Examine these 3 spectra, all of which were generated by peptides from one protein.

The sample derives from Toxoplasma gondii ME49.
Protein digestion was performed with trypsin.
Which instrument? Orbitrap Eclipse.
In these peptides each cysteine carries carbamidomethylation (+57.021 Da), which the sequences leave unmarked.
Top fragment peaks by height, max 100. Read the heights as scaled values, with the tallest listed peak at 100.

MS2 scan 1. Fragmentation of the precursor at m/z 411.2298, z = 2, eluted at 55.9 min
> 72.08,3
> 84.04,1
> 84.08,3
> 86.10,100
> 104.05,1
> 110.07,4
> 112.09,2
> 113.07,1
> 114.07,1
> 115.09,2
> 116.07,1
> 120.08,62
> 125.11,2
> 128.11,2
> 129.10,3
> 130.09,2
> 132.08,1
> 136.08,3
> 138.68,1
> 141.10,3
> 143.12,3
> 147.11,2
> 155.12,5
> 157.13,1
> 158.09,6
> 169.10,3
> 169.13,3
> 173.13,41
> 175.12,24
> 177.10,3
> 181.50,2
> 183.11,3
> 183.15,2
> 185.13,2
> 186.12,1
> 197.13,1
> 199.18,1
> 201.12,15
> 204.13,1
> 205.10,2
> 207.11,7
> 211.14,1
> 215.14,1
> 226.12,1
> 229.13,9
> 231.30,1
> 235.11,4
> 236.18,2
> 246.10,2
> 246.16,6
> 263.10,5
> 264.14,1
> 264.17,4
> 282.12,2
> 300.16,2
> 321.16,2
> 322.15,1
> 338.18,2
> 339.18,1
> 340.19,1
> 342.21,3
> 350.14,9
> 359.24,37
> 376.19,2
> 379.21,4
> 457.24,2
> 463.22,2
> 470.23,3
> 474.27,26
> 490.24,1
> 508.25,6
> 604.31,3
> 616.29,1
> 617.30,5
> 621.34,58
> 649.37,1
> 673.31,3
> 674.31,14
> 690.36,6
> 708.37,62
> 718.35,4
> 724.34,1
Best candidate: LSFDIAR
Assignment confidence: 0.99
Fragment matches:
175.12 → y1
246.16 → y2
359.24 → y3
474.27 → y4
621.34 → y5
708.37 → y6
201.12 → b2
463.22 → b4
158.09 → y1-NH3
229.13 → y2-NH3
342.21 → y3-NH3
457.24 → y4-NH3
604.31 → y5-NH3
690.36 → y6-H2O
183.11 → b2-H2O
173.13 → a2
157.13 → internal-IA-CO
185.13 → internal-IA
207.11 → internal-SF-CO
235.11 → internal-SF
263.10 → internal-FD
300.16 → internal-DIA
350.14 → internal-SFD
376.19 → internal-FDI
86.10 → L/I immonium
112.09 → R-NH3 immonium
120.08 → F immonium

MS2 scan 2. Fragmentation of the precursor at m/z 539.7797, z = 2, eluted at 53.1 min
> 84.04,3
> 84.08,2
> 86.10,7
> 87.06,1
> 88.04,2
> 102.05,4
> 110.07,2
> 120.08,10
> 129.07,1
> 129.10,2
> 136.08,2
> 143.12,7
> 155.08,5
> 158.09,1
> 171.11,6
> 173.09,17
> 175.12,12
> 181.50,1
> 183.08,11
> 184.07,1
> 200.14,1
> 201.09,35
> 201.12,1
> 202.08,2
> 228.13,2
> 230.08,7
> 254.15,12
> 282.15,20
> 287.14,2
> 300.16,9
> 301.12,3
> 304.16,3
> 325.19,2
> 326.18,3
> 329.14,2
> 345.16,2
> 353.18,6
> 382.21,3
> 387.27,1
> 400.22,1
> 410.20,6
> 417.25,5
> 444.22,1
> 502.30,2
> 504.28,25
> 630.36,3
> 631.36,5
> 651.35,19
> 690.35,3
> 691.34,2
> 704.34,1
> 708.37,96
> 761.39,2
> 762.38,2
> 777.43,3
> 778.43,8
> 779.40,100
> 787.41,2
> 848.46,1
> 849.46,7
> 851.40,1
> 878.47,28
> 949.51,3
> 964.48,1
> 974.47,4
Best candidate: EAVAGFSIER
Assignment confidence: 0.99
Fragment matches:
175.12 → y1
304.16 → y2
417.25 → y3
504.28 → y4
651.35 → y5
326.18 → y5 2+
708.37 → y6
779.40 → y7
878.47 → y8
949.51 → y9
201.09 → b2
300.16 → b3
158.09 → y1-NH3
287.14 → y2-NH3
400.22 → y3-NH3
690.35 → y6-H2O
691.34 → y6-NH3
761.39 → y7-H2O
762.38 → y7-NH3
183.08 → b2-H2O
282.15 → b3-H2O
353.18 → b4-H2O
410.20 → b5-H2O
102.05 → a1
173.09 → a2
129.07 → internal-AG
143.12 → internal-AV-CO
171.11 → internal-AV
228.13 → internal-VAG
84.04 → E-H2O immonium
86.10 → L/I immonium
120.08 → F immonium

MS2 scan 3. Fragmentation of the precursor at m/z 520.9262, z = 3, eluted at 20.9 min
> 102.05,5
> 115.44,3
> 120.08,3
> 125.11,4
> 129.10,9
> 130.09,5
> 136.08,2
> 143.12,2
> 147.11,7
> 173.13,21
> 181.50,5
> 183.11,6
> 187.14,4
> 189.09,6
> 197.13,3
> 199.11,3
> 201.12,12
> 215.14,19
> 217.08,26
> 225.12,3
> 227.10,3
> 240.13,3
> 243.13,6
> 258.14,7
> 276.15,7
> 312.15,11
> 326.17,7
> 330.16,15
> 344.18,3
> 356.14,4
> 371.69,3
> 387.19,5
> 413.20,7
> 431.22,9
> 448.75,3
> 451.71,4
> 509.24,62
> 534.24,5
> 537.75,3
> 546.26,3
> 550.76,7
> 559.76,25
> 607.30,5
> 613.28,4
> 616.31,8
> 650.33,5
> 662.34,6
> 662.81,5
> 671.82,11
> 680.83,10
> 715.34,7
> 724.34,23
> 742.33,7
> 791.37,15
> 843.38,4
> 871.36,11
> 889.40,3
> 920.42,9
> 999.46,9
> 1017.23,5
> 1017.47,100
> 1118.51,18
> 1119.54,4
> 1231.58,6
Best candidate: LSELTPEEKEEEK
Assignment confidence: 0.99
Fragment matches:
147.11 → y1
276.15 → y2
534.24 → y4
662.34 → y5
791.37 → y6
920.42 → y7
1017.47 → y8
509.24 → y8 2+
1118.51 → y9
559.76 → y9 2+
1231.58 → y10
616.31 → y10 2+
680.83 → y11 2+
724.34 → y12 2+
201.12 → b2
330.16 → b3
129.10 → y1-H2O
130.09 → y1-NH3
258.14 → y2-H2O
387.19 → y3-H2O
451.71 → y7-H2O 2+
999.46 → y8-H2O
550.76 → y9-H2O 2+
607.30 → y10-H2O 2+
671.82 → y11-H2O 2+
715.34 → y12-H2O 2+
183.11 → b2-H2O
312.15 → b3-H2O
173.13 → a2
187.14 → internal-LT-CO
189.09 → internal-SE-CO
197.13 → internal-LT-H2O
199.11 → internal-TP
215.14 → internal-LT
217.08 → internal-SE
225.12 → internal-EL-H2O
227.10 → internal-PE
243.13 → internal-EL
326.17 → internal-ELT-H2O
344.18 → internal-ELT
356.14 → internal-PEE
431.22 → internal-SELT
613.28 → internal-PEEKE
742.33 → internal-PEEKEE
102.05 → E immonium

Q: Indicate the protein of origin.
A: IMC-associated protein 1 (TGME49_283510, S8F567).

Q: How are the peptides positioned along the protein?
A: LSELTPEEKEEEK (170-182), EAVAGFSIER (195-204), LSFDIAR (304-310).

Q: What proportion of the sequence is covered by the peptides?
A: 30 of the 315 residues, or 10%.